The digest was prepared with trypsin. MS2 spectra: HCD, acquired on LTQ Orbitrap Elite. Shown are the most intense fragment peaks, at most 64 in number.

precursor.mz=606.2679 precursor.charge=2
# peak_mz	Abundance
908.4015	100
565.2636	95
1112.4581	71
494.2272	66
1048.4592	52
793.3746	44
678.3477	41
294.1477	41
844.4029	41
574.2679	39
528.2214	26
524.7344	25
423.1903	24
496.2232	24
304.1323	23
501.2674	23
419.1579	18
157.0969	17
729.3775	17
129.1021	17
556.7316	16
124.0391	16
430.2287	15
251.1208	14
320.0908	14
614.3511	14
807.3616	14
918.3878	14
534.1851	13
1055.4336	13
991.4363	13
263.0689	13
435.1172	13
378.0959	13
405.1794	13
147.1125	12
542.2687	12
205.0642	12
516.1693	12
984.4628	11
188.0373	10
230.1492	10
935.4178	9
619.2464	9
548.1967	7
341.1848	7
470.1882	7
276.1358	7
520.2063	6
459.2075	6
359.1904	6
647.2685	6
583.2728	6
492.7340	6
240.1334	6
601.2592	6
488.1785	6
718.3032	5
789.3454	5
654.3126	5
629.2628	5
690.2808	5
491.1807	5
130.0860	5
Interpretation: VGM(ox)DDLAAEM(ox)K [very high, 99%]
PTMs: oxidation on M3 and oxidation on M10
Elemental formula: C48H82N12O20S2
Calculated mass: 1210.5210 Da
Error: +0.2 ppm
Matched intensity: 87%
Bonds covered: 10 of 10
Order not fixed by the main ion series: none
Assignments: 129.10 = a2, 130.09 = y1-NH3, 147.11 = y1, 157.10 = b2, 205.06 = int(GM(ox)), 230.15 = y2-CH4SO, 240.13 = b3-CH4SO, 263.07 = int(M(ox)D), 276.14 = a3, 294.15 = y2, 304.13 = b3, 320.09 = int(GM(ox)D), 359.19 = y3-CH4SO, 378.10 = int(M(ox)DD), 405.18 = y3-H2O, 419.16 = b4, 423.19 = y3, 430.23 = y4-CH4SO, 435.12 = int(GM(ox)DD), 470.19 = b5-CH4SO, 491.18 = int(M(ox)DDL), 494.23 = y4, 496.22 = y9-CH4SO^2, 501.27 = y5-CH4SO, 524.73 = y10-CH4SO^2, 528.22 = y9^2, 534.19 = b5, 556.73 = y10^2, 565.26 = y5, 574.27 = p-CH4SO^2, 583.27 = b6-CH4SO, 614.35 = y6-CH4SO, 629.26 = b6-H2O, 647.27 = b6, 654.31 = b7-CH4SO, 678.35 = y6, 718.30 = b7, 729.38 = y7-CH4SO, 789.35 = b8, 793.37 = y7, 844.40 = y8-CH4SO, 908.40 = y8, 918.39 = b9, 991.44 = y9-CH4SO, 1048.46 = y10-CH4SO, 1055.43 = y9, 1112.46 = y10